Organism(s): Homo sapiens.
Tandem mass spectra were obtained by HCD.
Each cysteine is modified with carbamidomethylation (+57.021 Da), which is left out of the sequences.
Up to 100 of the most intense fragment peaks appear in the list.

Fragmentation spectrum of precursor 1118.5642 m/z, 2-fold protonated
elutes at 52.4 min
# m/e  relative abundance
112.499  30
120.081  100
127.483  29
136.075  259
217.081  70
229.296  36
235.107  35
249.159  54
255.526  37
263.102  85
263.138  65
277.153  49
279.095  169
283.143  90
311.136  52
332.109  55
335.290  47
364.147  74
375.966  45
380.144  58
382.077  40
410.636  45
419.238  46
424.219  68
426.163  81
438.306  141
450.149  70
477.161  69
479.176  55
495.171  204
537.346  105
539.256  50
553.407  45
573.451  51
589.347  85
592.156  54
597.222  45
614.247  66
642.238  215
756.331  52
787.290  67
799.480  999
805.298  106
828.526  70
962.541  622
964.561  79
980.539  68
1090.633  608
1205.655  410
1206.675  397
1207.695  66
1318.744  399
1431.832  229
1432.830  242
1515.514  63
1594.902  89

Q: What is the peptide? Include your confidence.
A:
1) YDTDFYILDKYPLAVRPF, firm, 99%

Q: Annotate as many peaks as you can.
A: 799.480 [y7], 962.541 [y8], 1090.633 [y9], 1205.655 [y10], 1318.744 [y11], 136.075 [Y immonium], 1432.830 [y12 isotope], 1431.832 [y12], 642.238 [b5], 495.171 [b4], 279.095 [b2], 805.298 [b6], 537.346 [PLAVR internal], 120.081 [F immonium], 283.143 [FY-CO internal], 1594.902 [y13], 263.102 [DF internal], 589.347 [y5], 426.163 [DFY internal], 364.147 [TDF internal], 217.081 [DT internal], 477.161 [b4-H2O], 424.219 [FYI internal], 787.290 [b6-H2O], 614.247 [a5], 263.138 [y2], 380.144 [b3], 479.176 [DTDF internal], 332.109 [DTD internal], 249.159 [YI-CO internal], 311.136 [FY internal], 277.153 [YI internal], 419.238 [y3], 235.107 [DF-CO internal]